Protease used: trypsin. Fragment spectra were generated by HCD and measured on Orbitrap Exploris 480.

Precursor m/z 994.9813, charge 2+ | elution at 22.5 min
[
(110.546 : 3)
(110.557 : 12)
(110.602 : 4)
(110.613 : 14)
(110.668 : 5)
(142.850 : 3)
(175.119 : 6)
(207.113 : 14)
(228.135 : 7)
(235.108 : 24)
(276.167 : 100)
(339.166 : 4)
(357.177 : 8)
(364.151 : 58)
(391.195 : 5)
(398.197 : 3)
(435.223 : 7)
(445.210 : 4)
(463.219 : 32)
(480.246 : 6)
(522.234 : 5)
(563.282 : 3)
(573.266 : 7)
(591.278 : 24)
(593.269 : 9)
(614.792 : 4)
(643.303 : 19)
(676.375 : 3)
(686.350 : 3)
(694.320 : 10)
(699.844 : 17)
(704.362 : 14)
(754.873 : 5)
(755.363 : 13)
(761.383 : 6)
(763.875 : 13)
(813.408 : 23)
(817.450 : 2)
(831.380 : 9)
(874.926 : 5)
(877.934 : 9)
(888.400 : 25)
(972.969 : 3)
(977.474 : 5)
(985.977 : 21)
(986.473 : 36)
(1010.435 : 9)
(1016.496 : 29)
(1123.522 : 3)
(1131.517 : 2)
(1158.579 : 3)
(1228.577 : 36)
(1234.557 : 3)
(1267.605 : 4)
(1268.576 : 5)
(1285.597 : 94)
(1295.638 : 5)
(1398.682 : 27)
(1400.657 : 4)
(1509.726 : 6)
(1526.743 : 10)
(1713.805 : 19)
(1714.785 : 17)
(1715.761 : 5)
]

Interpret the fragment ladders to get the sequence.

The precursor ion at m/z 994.9813 carries charge 2+, so its neutral mass is 1987.948 Da.

Reading the y ions from the C-terminus, with water plus a proton (19.018) as the start:
y1 175.119: +156.101 = R
y2 276.167: +101.048 = T
y3 391.195: +115.028 = D
y4 522.234: +131.039 = M
y5 593.269: +71.035 = A
y6 694.320: +101.051 = T
y7 831.380: +137.060 = H
y8 888.400: +57.020 = G
y9 1016.496: +128.096 = K
y10 1131.517: +115.021 = D
y11 1228.577: +97.060 = P
y12 1285.597: +57.020 = G
y13 1398.682: +113.085 = L/I
y14 1526.743: +128.061 = Q
The gap from the last y ion to the whole peptide (MH+) is 462.21, which corresponds to residues left unassigned

Here is the b series, read from the N-terminus and starting from a proton (1.007):
b2 235.108: +234.101 = a gap, perhaps A + Y, or F + S, or H + P
b3 364.151: +129.043 = E
b4 463.219: +99.068 = V
b5 591.278: +128.059 = Q
b6 704.362: +113.084 = L/I
b7 761.383: +57.021 = G
b? 1158.579: +397.196 = residues left unassigned
b? 1295.638: +137.059 = H
b? 1713.805: +418.167 = residues left unassigned
Between the last b ion and the whole peptide (MH+ - H2O): 257.14 = a gap, perhaps E + K, or R + T

The steps fix [234.101]EVQLGPDKGHTAMDTR, where a mass stands for residues that they leave open. Read L as L or I.

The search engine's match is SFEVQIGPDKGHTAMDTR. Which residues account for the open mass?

Gap 234.101 -> SF (234.100)
The whole peptide comes to 1987.942 Da, against 1987.948 measured.

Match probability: 0.99
Fragment ions:
- 175.119: y1
- 207.113: a2
- 228.135: int VQ
- 235.108: b2
- 276.167: y2
- 339.166: int EVQ-H2O
- 357.177: int EVQ
- 364.151: b3
- 391.195: y3
- 435.223: a4
- 445.210: b4-H2O
- 463.219: b4
- 522.234: y4
- 563.282: a5
- 573.266: b5-H2O
- 591.278: b5
- 593.269: y5
- 614.792: y11 2+
- 643.303: y12 2+
- 686.350: b6-H2O
- 694.320: y6
- 699.844: y13 2+
- 704.362: b6
- 754.873: y14-H2O 2+
- 755.363: y14-NH3 2+
- 761.383: b7
- 763.875: y14 2+
- 813.408: y15 2+
- 831.380: y7
- 877.934: y16 2+
- 888.400: y8
- 985.977: precursor-H2O 2+
- 986.473: precursor-NH3 2+
- 1016.496: y9
- 1131.517: y10
- 1158.579: b11
- 1228.577: y11
- 1268.576: y12-NH3
- 1285.597: y12
- 1295.638: b12
- 1398.682: y13
- 1509.726: y14-NH3
- 1526.743: y14
- 1713.805: b16